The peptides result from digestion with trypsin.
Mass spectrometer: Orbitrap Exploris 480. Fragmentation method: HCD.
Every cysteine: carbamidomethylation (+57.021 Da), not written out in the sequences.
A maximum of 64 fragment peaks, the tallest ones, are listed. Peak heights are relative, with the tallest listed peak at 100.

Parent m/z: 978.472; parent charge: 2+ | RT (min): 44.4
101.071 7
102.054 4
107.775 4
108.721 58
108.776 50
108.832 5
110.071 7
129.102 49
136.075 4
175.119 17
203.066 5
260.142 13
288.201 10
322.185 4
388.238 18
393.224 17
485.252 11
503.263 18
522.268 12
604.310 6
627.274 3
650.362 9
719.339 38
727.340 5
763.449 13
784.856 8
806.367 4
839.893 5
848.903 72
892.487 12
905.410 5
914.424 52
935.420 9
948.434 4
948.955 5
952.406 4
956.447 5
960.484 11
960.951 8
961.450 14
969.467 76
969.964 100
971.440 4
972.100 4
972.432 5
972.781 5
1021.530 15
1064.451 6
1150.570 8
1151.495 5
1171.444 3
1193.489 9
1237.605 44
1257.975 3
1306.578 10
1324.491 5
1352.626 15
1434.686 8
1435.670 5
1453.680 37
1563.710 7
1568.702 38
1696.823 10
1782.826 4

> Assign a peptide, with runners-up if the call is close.
KMKDTDSEEELKEAFR [very strong]

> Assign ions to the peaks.
102.05	imm(E)
175.12	y1+
203.07	internal-DS
260.14	b2+
322.19	y2+
388.24	b3+
393.22	y3+
485.25	b4-H2O+
503.26	b4+
522.27	y4+
604.31	b5+
650.36	y5+
719.34	b6+
727.34	y12++
763.45	y6+
784.86	y13++
806.37	b7+
839.89	y14-H2O++
848.90	y14++
892.49	y7+
905.41	y15-H2O++
914.42	y15++
935.42	b8+
969.47	parent-H2O++
969.96	parent-NH3++
1021.53	y8+
1064.45	b9+
1150.57	y9+
1193.49	b10+
1237.61	y10+
1306.58	b11+
1352.63	y11+
1434.69	b12+
1435.67	y12-H2O+
1453.68	y12+
1563.71	b13+
1568.70	y13+

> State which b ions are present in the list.
b2, b3, b4, b5, b6, b7, b8, b9, b10, b11, b12 and b13.

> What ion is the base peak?
The annotation at m/z 969.964 is parent-NH3++, which stands for the whole peptide after loss of ammonia.

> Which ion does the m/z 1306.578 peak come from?
m/z 1306.578 is labelled b11+, which refers to the first 11 residues (KMKDTDSEEEL), charge 1+.

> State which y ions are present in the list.
y1, y2, y3, y4, y5, y6, y7, y8, y9, y10, y11, y12, y13, y14 and y15.